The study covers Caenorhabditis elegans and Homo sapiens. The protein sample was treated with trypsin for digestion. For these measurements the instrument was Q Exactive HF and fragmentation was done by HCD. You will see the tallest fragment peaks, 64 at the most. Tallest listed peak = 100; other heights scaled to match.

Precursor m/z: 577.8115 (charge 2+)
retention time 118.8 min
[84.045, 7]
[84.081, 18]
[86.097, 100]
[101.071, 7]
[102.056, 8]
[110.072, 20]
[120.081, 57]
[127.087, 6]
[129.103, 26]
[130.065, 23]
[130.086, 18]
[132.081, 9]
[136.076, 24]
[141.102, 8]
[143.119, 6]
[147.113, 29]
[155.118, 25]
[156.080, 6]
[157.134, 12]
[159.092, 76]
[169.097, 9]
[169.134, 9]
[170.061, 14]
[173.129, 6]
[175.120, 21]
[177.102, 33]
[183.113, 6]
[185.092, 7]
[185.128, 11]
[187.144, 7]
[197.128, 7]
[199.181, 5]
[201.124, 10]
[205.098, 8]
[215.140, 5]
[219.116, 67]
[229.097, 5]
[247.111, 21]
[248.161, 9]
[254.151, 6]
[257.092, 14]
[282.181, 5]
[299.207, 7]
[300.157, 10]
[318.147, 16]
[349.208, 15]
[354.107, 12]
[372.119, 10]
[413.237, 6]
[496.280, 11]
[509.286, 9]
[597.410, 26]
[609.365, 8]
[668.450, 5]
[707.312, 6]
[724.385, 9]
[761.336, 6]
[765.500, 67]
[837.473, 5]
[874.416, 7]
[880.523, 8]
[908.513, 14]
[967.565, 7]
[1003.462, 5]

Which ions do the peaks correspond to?
147.113: y_1; 248.161: y_2; 349.208: y_3; 496.280: y_4; 609.365: y_5; 724.385: y_6; 837.473: y_7; 908.513: y_8; 247.111: b_2; 318.147: b_3; 129.103: y_1-H2O; 130.086: y_1-NH3; 183.113: b_2-CH4SO; 229.097: b_2-H2O; 254.151: b_3-CH4SO; 219.116: a_2; 300.157: int(AID); 84.081: immonium K-NH3; 86.097: immonium L/I; 120.081: immonium F

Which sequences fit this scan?
M[+15.9949]VAIDIFTTK
Confidence: 99%
Competing matches: n/a

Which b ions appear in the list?
b2 and b3.